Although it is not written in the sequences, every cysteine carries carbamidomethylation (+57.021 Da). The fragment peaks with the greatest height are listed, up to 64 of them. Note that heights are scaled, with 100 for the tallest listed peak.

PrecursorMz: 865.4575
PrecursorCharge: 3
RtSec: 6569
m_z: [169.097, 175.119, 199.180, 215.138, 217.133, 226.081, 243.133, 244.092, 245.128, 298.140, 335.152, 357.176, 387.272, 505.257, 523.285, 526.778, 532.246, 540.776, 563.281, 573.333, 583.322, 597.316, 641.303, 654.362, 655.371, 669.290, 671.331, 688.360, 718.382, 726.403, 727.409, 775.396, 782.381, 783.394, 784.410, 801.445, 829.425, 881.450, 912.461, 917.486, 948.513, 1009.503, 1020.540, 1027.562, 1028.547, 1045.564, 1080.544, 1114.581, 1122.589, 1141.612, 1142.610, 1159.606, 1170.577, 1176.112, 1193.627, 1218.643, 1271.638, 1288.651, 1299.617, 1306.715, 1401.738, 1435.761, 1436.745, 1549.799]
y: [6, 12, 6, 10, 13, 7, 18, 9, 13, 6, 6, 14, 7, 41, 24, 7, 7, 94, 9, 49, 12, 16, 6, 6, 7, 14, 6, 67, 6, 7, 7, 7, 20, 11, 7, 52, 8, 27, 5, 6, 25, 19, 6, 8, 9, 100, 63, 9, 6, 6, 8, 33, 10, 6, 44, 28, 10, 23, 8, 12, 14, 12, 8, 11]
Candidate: PAEYAHLVQAIIENPFLN[Deamidated]GEVIR - 99%
Chemical formula: C119H184N30O35
Monoisotopic mass: 2593.3540 Da
Mass error: -1.3 ppm
Backbone bonds with an ion: 17 of 22
Organism: Homo sapiens
Precursor neutral mass: 2593.351 Da
Order taken from the database: P1-A2, Y4-H6, G19-E20, V21-I22
Peak assignments: b2 (169.097), y1 (175.119), int. IE-CO (215.138), int. PF-CO (217.133), int. EN-H2O (226.081), int. IE (243.133), int. EN (244.092), int. PF (245.128), b3 (298.140), b6++ (335.152), int. IEN (357.176), y3 (387.272), b9++ (505.257), y9++ (523.285), b10++ (540.776), y5 (573.333), b11++ (597.316), y6-NH3 (671.331), y6 (688.360), b13++ (718.382), b14++ (775.396), b7 (782.381), y7-NH3 (784.410), y7 (801.445), b8 (881.450), y8 (948.513), b9 (1009.503), y9-H2O (1027.562), y9-NH3 (1028.547), y9 (1045.564), b10 (1080.544), y10 (1159.606), b11 (1193.627), y11 (1288.651), b12 (1306.715), y12 (1401.738), b13 (1435.761), b14 (1549.799)

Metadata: Sampled organism(s): Homo sapiens. Conditions of this sample: strain: NB4; material: cells; medium: RPMI-1640; method: label-free nanoLC-MS/MS, Q Exactive, Top10 HCD. For these spectra the fragmentation method was HCD.